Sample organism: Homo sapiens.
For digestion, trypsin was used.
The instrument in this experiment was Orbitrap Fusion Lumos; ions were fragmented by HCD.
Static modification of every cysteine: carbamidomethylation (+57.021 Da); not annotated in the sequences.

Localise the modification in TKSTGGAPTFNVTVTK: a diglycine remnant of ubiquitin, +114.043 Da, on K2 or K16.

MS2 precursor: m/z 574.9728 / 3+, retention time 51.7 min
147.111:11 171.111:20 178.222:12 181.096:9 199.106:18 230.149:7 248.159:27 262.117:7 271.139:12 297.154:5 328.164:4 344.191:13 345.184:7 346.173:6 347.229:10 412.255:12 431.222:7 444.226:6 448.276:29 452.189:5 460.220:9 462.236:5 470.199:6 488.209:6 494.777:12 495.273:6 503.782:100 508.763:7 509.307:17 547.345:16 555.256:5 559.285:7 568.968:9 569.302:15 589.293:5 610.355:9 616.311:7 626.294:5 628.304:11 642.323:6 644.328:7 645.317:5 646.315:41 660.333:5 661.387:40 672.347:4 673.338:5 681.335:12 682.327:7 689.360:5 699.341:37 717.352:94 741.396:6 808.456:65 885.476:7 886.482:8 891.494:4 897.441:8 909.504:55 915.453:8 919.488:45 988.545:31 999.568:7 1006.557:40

Putting the modification on K2 matches y9^2 at 503.782, b7 at 717.352 and y7 at 808.456; putting it on K16 does not. K2 is the modified position, so the peptide reads TK[+114.0429]STGGAPTFNVTVTK.

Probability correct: 99%
Explained peaks: 147.11 (y1), 171.11 (int PT-28), 181.10 (int PT-18), 199.11 (int PT), 230.15 (y2-18), 248.16 (y2), 262.12 (int FN), 328.16 (int PTF-18), 344.19 (b2), 346.17 (int PTF), 347.23 (y3), 431.22 (b3), 448.28 (y4), 460.22 (int PTFN), 462.24 (int TFNV), 494.78 (y9-18^2), 495.27 (y9-17^2), 503.78 (y9^2), 547.35 (y5), 559.29 (int PTFNV), 568.97 (p-18^3), 569.30 (p-18^3 13C), 589.29 (b5), 628.30 (b6-18), 646.32 (b6), 660.33 (int PTFNVT), 661.39 (y6), 689.36 (a7), 699.34 (b7-18), 717.35 (b7), 808.46 (y7), 891.49 (y8-18), 897.44 (b9-18), 909.50 (y8), 915.45 (b9), 988.55 (y9-18), 1006.56 (y9)